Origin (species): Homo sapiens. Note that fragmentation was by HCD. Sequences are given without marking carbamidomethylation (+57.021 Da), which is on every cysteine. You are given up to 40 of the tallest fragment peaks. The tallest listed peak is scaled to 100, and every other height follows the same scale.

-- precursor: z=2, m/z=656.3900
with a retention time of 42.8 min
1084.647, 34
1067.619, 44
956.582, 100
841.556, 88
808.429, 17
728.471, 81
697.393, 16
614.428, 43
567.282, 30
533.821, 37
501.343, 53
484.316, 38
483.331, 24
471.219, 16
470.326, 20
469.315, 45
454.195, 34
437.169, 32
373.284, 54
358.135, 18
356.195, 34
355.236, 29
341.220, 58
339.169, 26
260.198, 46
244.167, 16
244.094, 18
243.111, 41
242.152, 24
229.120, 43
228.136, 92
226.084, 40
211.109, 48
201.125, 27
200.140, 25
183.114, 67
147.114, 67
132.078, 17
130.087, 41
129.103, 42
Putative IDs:
1. INQDLNIQLLK (prob. 99%)
Explained intensity: 83%
Backbone bonds with an ion: 9 of 10
From protein: Protein FAM219A (FAM219A, Q8IW50)
Position in protein: 135-145
Residues whose order the peaks leave open: I1-N2
Fragment assignments: y1 (147.114), y2 (260.198), y3 (373.284), y4 (501.343), y5 (614.428), y6 (728.471), y7 (841.556), y8 (956.582), y9 (1084.647), b2 (228.136), b3 (356.195), b4 (471.219), y1-H2O (129.103), y1-NH3 (130.087), y4-H2O (483.331), y4-NH3 (484.316), y9-NH3 (1067.619), y9-H2O 2+ (533.821), b2-NH3 (211.109), b3-NH3 (339.169), b4-NH3 (454.195), b5-NH3 (567.282), a2 (200.140), internal DL-CO (201.125), internal DL (229.120), internal IQ (242.152), internal NQ (243.111), internal QD (244.094), internal LNI (341.220), internal IQL (355.236), internal NQD (358.135)